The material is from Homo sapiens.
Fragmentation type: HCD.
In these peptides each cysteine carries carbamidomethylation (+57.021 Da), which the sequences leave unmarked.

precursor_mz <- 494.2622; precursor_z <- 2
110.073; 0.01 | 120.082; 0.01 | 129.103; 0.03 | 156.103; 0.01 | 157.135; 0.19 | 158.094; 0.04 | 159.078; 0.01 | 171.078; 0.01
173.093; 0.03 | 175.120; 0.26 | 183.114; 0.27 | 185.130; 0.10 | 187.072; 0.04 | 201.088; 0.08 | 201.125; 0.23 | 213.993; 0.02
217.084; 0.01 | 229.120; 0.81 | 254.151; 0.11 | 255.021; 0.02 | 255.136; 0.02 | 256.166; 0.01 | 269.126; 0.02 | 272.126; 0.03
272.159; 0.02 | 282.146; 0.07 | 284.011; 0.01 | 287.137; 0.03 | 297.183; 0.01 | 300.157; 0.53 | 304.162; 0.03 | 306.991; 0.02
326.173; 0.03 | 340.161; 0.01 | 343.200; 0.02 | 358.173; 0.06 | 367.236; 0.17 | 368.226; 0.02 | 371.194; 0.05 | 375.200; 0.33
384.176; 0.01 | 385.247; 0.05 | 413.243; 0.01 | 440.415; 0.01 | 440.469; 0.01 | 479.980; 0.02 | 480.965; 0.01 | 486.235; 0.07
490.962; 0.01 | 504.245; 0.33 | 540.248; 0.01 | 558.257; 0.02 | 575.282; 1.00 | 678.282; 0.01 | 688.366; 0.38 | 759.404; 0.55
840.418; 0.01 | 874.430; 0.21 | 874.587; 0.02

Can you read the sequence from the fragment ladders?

The precursor ion at m/z 494.2622 carries charge 2+, so its neutral mass is 986.510 Da.

y ions: C-terminus first, starting mass water plus a proton (19.018):
y1 175.120: +156.102 = R
y2 304.162: +129.042 = E
y3 375.200: +71.038 = A
y4 504.245: +129.045 = E
y5 575.282: +71.037 = A
y6 688.366: +113.084 = L/I
y7 759.404: +71.038 = A
y8 874.430: +115.026 = D
Last y -> MH+ (whole peptide): 113.09 = L/I

For the b series, read from the N-terminus and start from a proton (1.007):
b2 229.120: +228.113 = tentatively D + L/I, or E + V, or M + P, order unknown
b3 300.157: +71.037 = A
b4 413.243: +113.086 = L/I

Calculated mass 986.503 Da; matched peptide LDALAEAER. The mass differences alone cannot distinguish L from I.

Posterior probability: 99%
What each peak is: {"y(1)": 175.12, "y(2)": 304.16, "y(3)": 375.20, "y(4)": 504.25, "y(5)": 575.28, "y(6)": 688.37, "y(7)": 759.40, "y(8)": 874.43, "b(2)": 229.12, "b(3)": 300.16, "b(4)": 413.24, "y(1)-NH3": 158.09, "y(2)-NH3": 287.14, "y(3)-NH3": 358.17, "y(4)-H2O": 486.24, "y(5)-NH3": 558.26, "b(3)-H2O": 282.15, "a(2)": 201.13, "a(3)": 272.16, "a(4)": 385.25, "internal AL-CO": 157.14, "internal DA-CO": 159.08, "internal AE-CO": 173.09, "internal AL": 185.13, "internal DA": 187.07, "internal AE": 201.09, "internal ALA": 256.17, "internal AEA": 272.13, "internal DALA": 371.19}